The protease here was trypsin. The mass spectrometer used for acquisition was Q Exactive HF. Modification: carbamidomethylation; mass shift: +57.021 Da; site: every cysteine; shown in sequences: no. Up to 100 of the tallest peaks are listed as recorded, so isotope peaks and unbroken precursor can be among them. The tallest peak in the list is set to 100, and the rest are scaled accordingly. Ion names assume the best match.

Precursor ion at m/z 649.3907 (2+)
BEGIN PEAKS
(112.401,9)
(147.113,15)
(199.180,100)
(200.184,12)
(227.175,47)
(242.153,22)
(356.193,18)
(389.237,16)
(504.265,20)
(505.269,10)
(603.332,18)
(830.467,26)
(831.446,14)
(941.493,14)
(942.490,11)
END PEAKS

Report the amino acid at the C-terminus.
K, lysine.

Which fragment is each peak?
147.113: y1 | 199.180: a2 | 200.184: a2 M+1 | 227.175: b2 | 356.193: int. LQN | 389.237: y3 | 504.265: y4 | 505.269: y4 M+1 | 603.332: y5 | 830.467: y7 | 941.493: y8-NH3 | 942.490: y8-NH3 M+1

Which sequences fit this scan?
LILQNIVDLEK
P(correct): 0.99

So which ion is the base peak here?
The ion a2 gives the peak at m/z 199.180; it corresponds to the first 2 residues (LI), charge 1+, minus CO.

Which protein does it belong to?
S1 RNA binding domain (SPD_0802, A0A0H2ZMZ1, Streptococcus pneumoniae), residues 127 to 137.

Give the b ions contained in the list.
b2.